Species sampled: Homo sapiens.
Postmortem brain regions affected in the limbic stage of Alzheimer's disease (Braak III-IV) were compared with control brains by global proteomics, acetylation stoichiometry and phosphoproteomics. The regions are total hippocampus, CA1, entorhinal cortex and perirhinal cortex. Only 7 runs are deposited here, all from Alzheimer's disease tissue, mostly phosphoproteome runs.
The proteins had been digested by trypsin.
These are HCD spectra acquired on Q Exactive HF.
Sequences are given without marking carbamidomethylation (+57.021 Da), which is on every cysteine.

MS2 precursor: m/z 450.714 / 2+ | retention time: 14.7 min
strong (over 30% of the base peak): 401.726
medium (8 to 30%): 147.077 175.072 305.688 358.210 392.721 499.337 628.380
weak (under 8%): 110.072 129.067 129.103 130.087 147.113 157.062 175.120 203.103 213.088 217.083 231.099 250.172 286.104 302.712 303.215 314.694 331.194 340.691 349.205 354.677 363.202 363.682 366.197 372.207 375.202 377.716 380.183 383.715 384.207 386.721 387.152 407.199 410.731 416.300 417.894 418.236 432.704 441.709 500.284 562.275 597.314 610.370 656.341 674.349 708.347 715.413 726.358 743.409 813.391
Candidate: SSET[Phospho]LRK (secure)
Modified residues: phosphorylation on T4
Calculated monoisotopic mass: 899.4114 Da
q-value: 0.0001
From protein: 2',3'-cyclic-nucleotide 3'-phosphodiesterase (CNP, P09543)
Location: 198-204
Taxon: Homo sapiens
Assigned peaks: 129.103 -> y1-H2O; 130.087 -> y1-NH3; 147.077 -> a2; 147.113 -> y1; 157.062 -> b2-H2O; 175.072 -> b2; 217.083 -> SE internal; 250.172 -> y4-H3PO4^2+; 286.104 -> b3-H2O; 303.215 -> y2; 314.694 -> y5-H3PO4^2+; 354.677 -> y5-H2O^2+; 358.210 -> y6-H3PO4^2+; 363.682 -> y5^2+; 387.152 -> b4-H3PO4; 401.726 -> precursor-H3PO4^2+; 407.199 -> y6^2+; 416.300 -> y3; 441.709 -> precursor-H2O^2+; 499.337 -> y4-H3PO4; 597.314 -> y4; 628.380 -> y5-H3PO4; 656.341 -> b6-H3PO4; 708.347 -> y5-H2O; 715.413 -> y6-H3PO4; 726.358 -> y5; 813.391 -> y6